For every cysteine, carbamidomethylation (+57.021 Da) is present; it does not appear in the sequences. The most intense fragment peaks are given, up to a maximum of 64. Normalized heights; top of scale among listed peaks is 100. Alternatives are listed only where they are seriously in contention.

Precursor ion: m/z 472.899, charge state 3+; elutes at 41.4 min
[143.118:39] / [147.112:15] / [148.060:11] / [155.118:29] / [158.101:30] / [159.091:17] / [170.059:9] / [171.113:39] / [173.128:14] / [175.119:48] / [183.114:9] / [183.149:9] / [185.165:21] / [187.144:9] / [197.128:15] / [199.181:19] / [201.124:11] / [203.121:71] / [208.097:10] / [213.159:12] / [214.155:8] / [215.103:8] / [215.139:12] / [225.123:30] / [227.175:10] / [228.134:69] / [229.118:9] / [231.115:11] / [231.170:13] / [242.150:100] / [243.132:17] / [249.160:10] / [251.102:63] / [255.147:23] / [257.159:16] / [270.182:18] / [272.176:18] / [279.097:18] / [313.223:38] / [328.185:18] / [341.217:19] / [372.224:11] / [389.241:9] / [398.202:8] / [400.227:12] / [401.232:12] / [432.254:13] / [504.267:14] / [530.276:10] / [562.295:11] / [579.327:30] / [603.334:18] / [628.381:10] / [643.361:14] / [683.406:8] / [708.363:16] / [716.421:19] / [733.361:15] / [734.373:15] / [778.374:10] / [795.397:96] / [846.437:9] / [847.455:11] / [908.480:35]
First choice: MVDYISEFKER [99%]
Modified residues: none; Elemental formula: C63H97N15O20S; Calculated monoisotopic mass: 1415.6755 Da; Cleavages seen: 7 of 10; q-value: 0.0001; Taxon: Madurella mycetomatis
Peak annotations:
175.119 y1
203.121 a2
231.115 b2
398.202 y6^2
432.254 y3
562.295 y4-NH3
579.327 y4
708.363 y5
778.374 y6-NH3
795.397 y6
908.480 y7

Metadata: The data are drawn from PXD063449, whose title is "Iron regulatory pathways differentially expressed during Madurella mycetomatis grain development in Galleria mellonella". Source organism: Madurella mycetomatis. The sample: strain: MM55; material: mycelia; treatment: iron limitation; time: 7 days; medium: iron-deplete yeast nitrogen base with glucose and glutamine, pH 6.5; extract: SDS lysate, FASP tryptic digest. Proteolytic enzyme: trypsin. Instrument: Q Exactive (fragmentation by HCD).